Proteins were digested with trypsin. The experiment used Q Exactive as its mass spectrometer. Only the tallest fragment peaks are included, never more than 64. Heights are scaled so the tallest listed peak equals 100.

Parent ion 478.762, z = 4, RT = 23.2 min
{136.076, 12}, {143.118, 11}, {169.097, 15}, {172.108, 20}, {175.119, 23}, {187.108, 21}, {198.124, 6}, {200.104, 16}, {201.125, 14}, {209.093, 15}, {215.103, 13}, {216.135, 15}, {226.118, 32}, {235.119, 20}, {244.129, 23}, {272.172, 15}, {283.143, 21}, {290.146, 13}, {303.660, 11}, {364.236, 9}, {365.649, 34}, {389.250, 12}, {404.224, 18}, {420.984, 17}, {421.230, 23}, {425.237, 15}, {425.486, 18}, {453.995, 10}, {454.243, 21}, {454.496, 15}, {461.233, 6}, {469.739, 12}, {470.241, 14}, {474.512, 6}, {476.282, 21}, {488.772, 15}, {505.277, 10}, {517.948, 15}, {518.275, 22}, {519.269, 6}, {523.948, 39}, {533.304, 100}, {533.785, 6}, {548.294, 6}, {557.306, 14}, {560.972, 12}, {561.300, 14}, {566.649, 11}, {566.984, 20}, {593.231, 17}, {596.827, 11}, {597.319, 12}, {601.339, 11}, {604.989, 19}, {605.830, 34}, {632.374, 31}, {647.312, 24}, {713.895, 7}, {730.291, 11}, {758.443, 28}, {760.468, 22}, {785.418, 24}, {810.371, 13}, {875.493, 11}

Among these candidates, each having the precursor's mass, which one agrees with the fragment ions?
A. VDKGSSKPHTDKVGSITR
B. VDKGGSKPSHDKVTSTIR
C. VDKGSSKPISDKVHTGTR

Answer: A
In terms of matched b and y ions, the counts are 18 for A, 8 for B and 10 for C.

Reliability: high
Identified fragments: y5 533.304 | y15+++ 523.948 | y11++ 605.830 | y6 632.374 | y15++ 785.418 | y1 175.119 | b5++ 244.129 | y7 760.468 | a2 187.108 | y17++++ 13C 454.243 | y4 476.282 | internal PH 235.119 | y16+++ 13C 566.984 | y17+++ 604.989 | y16++++ 13C 425.486 | y11+++ 404.224 | y9++ 488.772 | y17++++ 13C2 454.496 | internal SK 216.135 | y16++++ 425.237 | y10++ 557.306 | internal SI 201.125 | b2 215.103 | y3 389.250 | y11-NH3++ 597.319 | y11-H2O++ 596.827 | y8 875.493 | y16+++ 566.649 | y17++++ 453.995 | y10-H2O++ 548.294 | internal SK-H2O 198.124 | b10++ 519.269